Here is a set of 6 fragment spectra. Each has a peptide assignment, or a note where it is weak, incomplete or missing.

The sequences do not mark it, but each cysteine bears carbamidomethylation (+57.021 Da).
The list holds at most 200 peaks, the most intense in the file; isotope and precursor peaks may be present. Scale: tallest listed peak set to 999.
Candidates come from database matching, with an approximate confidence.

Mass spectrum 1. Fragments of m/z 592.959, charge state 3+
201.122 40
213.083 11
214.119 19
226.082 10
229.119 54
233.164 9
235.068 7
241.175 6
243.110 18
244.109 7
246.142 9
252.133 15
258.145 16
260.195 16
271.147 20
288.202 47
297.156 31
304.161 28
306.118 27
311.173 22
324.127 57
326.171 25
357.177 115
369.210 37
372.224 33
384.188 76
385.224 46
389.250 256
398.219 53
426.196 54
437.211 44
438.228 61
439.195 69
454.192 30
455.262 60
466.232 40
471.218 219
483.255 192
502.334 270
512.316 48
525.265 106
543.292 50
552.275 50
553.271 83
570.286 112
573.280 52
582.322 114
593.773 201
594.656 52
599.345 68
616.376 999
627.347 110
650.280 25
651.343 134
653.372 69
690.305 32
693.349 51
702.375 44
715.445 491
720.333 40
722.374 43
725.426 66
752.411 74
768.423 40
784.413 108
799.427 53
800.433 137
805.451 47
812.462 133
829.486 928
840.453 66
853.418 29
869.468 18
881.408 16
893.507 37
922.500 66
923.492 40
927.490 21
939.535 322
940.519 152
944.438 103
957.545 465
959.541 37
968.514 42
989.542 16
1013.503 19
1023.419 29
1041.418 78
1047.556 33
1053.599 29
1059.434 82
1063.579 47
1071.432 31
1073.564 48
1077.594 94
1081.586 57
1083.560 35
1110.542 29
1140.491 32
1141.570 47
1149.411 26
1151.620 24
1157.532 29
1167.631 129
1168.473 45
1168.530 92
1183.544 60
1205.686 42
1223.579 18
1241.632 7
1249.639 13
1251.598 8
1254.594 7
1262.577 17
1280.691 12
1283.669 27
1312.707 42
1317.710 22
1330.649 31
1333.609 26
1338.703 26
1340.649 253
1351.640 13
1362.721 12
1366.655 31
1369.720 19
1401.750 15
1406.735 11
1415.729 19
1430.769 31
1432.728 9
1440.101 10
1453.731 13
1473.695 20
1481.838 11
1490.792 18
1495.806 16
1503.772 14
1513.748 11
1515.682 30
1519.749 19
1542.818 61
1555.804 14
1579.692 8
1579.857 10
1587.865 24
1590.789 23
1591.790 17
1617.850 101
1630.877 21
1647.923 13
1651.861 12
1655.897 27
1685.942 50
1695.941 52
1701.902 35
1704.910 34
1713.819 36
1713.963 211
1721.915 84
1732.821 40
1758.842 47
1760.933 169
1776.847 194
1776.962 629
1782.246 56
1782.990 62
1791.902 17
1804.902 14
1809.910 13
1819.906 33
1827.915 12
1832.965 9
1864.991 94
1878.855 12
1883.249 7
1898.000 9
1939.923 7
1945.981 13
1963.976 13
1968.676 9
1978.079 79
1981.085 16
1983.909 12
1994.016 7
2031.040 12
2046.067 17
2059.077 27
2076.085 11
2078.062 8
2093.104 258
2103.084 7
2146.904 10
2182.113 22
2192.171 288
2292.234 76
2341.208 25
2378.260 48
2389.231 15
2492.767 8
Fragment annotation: y2 (304.16), b3-H2O (306.12), b3 (324.13), y3-H2O (385.22), b4 (437.21), y5 (653.37), b7 (720.33), y6 (784.41), y7 (944.44), y9-H2O (1110.54), y11 (1340.65), y12 (1453.73), b13 (1473.70), y13 (1590.79), y13 isotope (1591.79), prec (1776.85)
ID: EGHLPDAICMIHVER
Confidence: 90%
Other contenders: none found
Protein's organism: Homo sapiens
Precursor neutral mass: 1775.855 Da
Order taken from the database: E1-G2, P5-A7, I11-V13, E14-R15

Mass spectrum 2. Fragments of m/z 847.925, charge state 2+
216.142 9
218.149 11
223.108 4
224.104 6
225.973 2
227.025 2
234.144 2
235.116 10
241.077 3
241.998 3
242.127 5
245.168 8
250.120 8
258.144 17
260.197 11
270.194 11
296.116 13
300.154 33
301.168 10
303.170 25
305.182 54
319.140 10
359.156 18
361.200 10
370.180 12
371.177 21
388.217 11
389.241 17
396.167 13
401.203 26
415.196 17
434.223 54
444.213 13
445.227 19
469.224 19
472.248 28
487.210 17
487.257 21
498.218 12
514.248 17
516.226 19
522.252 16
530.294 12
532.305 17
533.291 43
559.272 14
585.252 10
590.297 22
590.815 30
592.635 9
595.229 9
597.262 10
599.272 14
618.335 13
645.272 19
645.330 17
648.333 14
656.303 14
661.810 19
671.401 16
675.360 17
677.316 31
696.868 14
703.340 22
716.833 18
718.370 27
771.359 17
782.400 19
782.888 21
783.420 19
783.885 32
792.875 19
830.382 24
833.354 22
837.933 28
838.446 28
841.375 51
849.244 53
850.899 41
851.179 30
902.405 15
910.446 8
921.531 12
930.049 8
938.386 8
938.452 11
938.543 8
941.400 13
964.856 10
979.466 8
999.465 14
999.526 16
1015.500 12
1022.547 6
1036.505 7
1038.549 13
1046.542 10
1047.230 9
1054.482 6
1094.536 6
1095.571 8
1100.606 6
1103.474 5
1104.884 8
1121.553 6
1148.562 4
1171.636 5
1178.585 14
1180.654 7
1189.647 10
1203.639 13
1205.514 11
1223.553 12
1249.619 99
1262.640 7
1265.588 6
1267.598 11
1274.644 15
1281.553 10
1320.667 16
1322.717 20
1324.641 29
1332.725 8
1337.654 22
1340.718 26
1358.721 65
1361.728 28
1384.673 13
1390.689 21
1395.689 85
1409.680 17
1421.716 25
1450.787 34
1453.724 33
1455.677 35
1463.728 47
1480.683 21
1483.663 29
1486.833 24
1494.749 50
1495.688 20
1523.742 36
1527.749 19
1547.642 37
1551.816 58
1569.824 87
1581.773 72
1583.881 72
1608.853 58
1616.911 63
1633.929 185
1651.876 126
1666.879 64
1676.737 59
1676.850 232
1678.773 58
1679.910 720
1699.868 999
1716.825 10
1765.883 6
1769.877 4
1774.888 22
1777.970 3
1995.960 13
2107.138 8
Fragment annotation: b3 (300.15), y3 (305.18), y7-H2O²⁺ (388.22), b4 (401.20), y4 (434.22), b5-H2O (498.22), b5 (516.23), y5 (533.29), b6 (645.27), y14-NH3²⁺ (782.89), b8 (902.41), y8 (921.53), b9 (1015.50), b12 (1390.69), y12 (1395.69), y14 (1581.77)
ID: LGETDEEKLFVETGK
Confidence: 90%
Other contenders: none found
Protein's organism: Homo sapiens
Precursor neutral mass: 1693.835 Da
Order taken from the database: G2-E3, T13-K15

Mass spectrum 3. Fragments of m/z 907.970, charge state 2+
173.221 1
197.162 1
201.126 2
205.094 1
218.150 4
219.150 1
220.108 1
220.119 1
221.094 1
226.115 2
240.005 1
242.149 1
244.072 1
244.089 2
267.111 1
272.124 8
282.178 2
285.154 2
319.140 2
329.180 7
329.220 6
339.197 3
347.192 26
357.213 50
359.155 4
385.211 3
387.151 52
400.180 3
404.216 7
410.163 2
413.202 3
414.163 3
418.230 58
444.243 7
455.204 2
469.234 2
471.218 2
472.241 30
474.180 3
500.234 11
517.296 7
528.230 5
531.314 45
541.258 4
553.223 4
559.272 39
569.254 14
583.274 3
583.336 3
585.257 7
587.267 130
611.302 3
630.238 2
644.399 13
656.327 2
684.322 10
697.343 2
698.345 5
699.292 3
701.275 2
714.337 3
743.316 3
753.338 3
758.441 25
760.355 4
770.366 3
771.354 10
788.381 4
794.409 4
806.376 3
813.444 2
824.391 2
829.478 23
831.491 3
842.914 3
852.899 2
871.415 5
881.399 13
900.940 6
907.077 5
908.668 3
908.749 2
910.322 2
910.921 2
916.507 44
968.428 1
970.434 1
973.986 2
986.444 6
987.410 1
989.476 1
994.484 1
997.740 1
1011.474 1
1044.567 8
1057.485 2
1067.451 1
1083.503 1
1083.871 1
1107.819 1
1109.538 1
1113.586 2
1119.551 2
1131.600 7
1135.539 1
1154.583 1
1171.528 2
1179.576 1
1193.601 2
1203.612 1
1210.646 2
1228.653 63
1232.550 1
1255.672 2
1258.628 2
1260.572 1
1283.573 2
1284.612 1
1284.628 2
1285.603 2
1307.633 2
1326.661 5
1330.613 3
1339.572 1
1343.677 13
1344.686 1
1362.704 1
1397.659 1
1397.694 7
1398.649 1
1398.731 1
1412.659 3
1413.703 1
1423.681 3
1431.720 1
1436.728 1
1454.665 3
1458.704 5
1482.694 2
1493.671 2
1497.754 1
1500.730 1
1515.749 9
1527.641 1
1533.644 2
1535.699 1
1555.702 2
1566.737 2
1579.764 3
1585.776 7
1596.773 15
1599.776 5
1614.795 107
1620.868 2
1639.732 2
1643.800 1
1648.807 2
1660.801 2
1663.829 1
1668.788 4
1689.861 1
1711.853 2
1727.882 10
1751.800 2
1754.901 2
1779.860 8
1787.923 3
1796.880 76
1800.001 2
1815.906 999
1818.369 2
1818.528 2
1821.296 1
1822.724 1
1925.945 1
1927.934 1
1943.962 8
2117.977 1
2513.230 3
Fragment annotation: b2 (201.13), b6 (587.27), b7 (684.32), b8-H2O (753.34), b8 (771.35), b10-H2O (994.48), y9 (1044.57), y10-H2O (1113.59), y10 (1131.60), y11-H2O (1210.65), y11 (1228.65), y15-H2O (1596.77), y15 (1614.80)
ID: VTSQGNPSIQLEELGSR
Confidence: 60%
Other contenders: anything else (40%)
Precursor neutral mass: 1813.925 Da

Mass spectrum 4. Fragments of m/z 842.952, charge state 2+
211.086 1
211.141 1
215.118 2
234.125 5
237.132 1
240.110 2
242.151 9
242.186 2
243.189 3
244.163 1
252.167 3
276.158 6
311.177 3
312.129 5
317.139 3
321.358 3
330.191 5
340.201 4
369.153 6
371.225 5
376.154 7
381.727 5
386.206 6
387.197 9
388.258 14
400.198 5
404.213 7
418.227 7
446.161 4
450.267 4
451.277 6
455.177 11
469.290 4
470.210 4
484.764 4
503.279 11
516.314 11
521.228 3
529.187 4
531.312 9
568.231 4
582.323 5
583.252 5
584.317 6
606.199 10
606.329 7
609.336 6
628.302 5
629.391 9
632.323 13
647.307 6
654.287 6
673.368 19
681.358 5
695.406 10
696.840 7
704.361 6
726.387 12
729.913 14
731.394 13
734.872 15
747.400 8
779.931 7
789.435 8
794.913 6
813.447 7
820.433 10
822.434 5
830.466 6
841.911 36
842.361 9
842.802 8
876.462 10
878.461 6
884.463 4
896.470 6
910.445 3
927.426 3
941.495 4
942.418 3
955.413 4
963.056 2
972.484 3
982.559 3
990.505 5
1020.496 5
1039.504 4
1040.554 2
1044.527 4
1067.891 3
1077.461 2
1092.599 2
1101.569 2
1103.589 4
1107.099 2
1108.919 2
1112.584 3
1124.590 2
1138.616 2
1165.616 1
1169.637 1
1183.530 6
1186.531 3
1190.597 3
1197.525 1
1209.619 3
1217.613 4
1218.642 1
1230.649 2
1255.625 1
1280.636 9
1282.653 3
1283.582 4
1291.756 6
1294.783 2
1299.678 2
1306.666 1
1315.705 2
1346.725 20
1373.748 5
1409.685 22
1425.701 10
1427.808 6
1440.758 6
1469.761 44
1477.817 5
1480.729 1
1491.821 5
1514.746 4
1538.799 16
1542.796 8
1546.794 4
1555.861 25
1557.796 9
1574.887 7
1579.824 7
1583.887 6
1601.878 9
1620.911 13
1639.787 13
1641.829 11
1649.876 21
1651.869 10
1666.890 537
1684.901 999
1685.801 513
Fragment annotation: y2-H2O (242.19), y3-NH3 (371.23), y3 (388.26), b4-H2O (450.27), y4 (516.31), b5 (582.32), y5 (629.39), y11²⁺ (673.37), b6 (695.41), b12-H2O²⁺ (704.36), y12²⁺ (729.91), y6 (789.44), y7 (876.46), b8-H2O (878.46), b8 (896.47), y8-H2O (972.48), y8 (990.51), b9-NH3 (1039.50), y9 (1103.59), y10 (1217.61), b11-NH3 (1280.64), b12 (1425.70), b13 (1538.80), y13 (1555.86), prec (1684.90)
ID: EPLKNLNSCLQQLK
Confidence: 90%
Other contenders: none found
Protein's organism: Homo sapiens
Precursor neutral mass: 1683.889 Da
Order taken from the database: none

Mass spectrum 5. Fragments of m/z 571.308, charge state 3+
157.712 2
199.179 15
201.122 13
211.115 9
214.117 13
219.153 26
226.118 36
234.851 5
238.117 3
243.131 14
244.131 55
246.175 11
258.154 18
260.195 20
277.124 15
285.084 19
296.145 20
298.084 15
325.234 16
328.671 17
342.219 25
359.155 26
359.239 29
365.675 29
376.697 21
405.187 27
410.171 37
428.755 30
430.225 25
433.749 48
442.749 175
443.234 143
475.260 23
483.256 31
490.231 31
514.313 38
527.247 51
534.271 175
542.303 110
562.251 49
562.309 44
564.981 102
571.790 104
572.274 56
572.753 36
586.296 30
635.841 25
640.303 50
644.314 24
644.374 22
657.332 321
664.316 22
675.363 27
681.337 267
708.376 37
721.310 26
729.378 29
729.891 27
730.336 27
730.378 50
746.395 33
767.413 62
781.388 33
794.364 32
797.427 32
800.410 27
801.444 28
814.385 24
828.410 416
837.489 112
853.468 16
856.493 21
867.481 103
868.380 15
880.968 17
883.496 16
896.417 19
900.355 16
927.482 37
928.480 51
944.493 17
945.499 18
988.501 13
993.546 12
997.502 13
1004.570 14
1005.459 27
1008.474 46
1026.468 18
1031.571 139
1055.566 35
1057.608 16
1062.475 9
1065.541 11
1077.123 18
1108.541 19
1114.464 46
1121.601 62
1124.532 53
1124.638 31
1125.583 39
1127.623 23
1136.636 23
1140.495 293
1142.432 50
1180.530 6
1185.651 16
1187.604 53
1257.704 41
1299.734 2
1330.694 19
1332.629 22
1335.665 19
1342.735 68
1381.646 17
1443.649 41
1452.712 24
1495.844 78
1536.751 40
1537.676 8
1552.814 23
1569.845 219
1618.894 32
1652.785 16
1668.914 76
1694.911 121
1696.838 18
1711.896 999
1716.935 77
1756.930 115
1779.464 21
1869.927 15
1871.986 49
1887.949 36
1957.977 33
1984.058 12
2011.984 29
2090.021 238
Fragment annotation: b2 (258.15), internal-FFD (410.17), b8-H2O²⁺ (433.75), b8²⁺ (442.75), b4 (443.23), y4 (534.27), b5 (542.30), b6-NH3 (640.30), b6 (657.33), y5-NH3 (664.32), y5 (681.34), b7-H2O (767.41), y13-NH3²⁺ (797.43), y6 (828.41), b8-NH3 (867.48), y7 (927.48), b9 (1031.57), y8 (1055.57), prec (1711.90)
ID: TRANVDKVFFDLMR
Confidence: 99%
Other contenders: none found
Precursor neutral mass: 1710.902 Da
Order taken from the database: T1-R2, A3-N4, D11-R14

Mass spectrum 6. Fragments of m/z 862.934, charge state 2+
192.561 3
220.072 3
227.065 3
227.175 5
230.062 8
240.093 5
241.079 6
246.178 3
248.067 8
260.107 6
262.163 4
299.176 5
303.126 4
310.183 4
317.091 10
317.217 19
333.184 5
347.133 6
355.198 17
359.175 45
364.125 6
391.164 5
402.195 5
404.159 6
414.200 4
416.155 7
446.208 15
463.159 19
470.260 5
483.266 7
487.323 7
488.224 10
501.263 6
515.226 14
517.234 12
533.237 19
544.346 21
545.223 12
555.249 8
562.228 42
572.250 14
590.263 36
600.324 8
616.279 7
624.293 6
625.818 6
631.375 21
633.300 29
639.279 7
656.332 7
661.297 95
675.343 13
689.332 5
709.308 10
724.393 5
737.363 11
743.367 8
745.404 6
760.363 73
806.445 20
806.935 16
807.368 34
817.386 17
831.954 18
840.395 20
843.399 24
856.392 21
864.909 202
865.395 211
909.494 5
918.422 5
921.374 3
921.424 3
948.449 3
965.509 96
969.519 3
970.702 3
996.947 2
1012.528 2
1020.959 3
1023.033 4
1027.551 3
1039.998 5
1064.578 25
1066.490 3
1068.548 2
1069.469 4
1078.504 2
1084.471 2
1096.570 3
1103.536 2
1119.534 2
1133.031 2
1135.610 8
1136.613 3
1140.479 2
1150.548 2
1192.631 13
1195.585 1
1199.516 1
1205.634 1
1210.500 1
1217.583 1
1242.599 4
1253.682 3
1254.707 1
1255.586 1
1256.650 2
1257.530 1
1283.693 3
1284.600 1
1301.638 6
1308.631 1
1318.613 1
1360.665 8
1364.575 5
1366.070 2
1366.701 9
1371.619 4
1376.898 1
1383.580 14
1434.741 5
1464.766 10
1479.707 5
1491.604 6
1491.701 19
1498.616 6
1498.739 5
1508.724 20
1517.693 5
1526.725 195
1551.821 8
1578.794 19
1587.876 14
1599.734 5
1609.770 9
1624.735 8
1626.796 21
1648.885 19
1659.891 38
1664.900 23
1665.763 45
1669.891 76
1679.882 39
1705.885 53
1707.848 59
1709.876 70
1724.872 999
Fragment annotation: y2 (246.18), y3 (317.22), b3 (359.18), b4 (446.21), y5 (487.32), b5-H2O (515.23), b5 (533.24), y6 (544.35), b6-H2O (572.25), b6 (590.26), y7 (631.38), a7 (633.30), b7 (661.30), y15-NH3²⁺ (675.34), b8 (760.36), b9 (817.39), y10 (965.51), y11 (1064.58), y12 (1135.61), y12 isotope (1136.61), y13 (1192.63), y15 (1366.70), b16 (1479.71), y16-H2O (1508.72), y16 (1526.73), prec (1724.87)
ID: VVCSSGAVGNYSGGLAVK
Confidence: 99%
Other contenders: none found
Protein's organism: Homo sapiens
Precursor neutral mass: 1723.853 Da
Order taken from the database: N10-Y11, G14-L15, V17-K18

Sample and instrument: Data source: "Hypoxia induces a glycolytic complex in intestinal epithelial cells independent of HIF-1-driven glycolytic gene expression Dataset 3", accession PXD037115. Sample species: Homo sapiens. The study asks how hypoxia promotes glycolysis beyond HIF-1-driven transcription of glycolytic enzymes. Rate-limiting glycolytic enzymes were immunoprecipitated from Caco-2 intestinal epithelial cells kept in normoxia or hypoxia (1% O2), and their interactomes were analysed by mass spectrometry. The digesting enzyme was trypsin. The measurements were made on Q Exactive. Where isotope peaks gave a fragment's charge, it was converted to its singly charged m/z.